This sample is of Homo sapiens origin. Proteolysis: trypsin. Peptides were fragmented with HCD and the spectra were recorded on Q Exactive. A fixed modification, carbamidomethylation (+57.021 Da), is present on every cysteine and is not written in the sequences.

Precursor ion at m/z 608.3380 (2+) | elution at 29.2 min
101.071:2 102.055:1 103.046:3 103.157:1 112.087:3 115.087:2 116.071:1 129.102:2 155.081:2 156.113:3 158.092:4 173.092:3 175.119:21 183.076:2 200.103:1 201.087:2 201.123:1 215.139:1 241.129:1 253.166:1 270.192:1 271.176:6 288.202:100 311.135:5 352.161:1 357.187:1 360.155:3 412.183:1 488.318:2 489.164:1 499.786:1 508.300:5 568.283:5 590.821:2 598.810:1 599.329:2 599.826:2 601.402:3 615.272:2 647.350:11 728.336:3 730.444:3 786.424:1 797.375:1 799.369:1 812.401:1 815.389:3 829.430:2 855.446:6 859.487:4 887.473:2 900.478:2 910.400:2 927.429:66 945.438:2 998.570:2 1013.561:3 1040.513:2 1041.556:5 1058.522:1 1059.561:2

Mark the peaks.
175.119	y1 +R
288.202	y2 +L
488.318	y4 +SL
601.402	y5 +L
730.444	y6 +E
859.487	y7 +E
508.300	y8^2 +R
201.087	b2 +AE
357.187	b3 +R
615.272	b5 +EE
815.389	b7 +LS
1041.556	b9 +LL
158.092	y1-NH3
270.192	y2-H2O
271.176	y2-NH3
998.570	y8-NH3
499.786	y8-NH3^2
183.076	b2-H2O
797.375	b7-H2O
173.092	a2
1013.561	a9
599.329	prec-H2O^2
599.826	prec-NH3^2
201.123	int(LS)
102.055	imm(E)
112.087	imm(R-NH3)

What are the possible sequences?
AEREELSLLR
ID confidence: 0.99

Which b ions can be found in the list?
b2, b3, b5, b7 and b9.

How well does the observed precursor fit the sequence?
The calculated m/z comes out at 608.3382, for an error of -0.4 ppm.

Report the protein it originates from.
Coiled-coil domain-containing protein 141 (CCDC141, Q6ZP82), residues 658 to 667.

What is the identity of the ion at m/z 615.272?
What appears at m/z 615.272 is b5, namely the first 5 residues (AEREE), charge 1+.